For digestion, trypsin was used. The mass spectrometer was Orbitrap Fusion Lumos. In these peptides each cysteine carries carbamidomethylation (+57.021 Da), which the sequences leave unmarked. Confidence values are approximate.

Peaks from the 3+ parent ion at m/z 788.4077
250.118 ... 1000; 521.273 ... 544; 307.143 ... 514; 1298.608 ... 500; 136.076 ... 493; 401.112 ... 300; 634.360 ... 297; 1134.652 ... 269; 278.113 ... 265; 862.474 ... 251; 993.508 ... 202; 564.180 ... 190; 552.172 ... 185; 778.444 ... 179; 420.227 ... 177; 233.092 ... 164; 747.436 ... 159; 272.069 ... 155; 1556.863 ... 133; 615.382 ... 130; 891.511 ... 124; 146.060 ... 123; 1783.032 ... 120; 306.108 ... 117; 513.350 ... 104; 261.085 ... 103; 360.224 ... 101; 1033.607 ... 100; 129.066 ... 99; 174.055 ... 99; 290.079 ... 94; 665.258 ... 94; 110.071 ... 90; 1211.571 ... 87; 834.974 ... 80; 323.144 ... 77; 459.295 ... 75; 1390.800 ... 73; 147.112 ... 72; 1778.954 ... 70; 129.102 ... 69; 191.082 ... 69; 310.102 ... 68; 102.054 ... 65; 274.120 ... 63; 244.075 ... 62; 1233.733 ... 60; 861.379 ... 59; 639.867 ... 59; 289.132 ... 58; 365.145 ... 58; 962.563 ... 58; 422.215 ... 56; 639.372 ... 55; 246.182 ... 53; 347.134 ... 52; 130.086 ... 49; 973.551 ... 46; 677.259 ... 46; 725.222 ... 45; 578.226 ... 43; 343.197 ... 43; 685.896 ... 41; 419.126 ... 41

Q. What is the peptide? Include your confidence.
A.
  ECEYLIGQHVTAALYGVVNVK (99%)

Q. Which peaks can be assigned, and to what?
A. 147.112 = y1; 246.182 = y2; 360.224 = y3; 459.295 = y4; 615.382 = y6; 778.444 = y7; 962.563 = y9; 1033.607 = y10; 1134.652 = y11; 1233.733 = y12; 685.896 = y13(2+); 834.974 = y16(2+); 891.511 = y17(2+); 290.079 = b2; 419.126 = b3; 129.102 = y1-H2O; 130.086 = y1-NH3; 343.197 = y3-NH3; 272.069 = b2-H2O; 401.112 = b3-H2O; 564.180 = b4-H2O; 677.259 = b5-H2O; 1211.571 = b10-H2O; 993.508 = b18-H2O(2+); 102.054 = a1; 323.144 = GQH internal; 422.215 = GQHV internal; 110.071 = H immonium; 136.076 = Y immonium

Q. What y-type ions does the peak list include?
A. y1, y2, y3, y4, y6, y7, y9, y10, y11, y12, y13, y16 and y17.

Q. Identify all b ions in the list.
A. b2 and b3.

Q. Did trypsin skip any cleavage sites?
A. None were missed.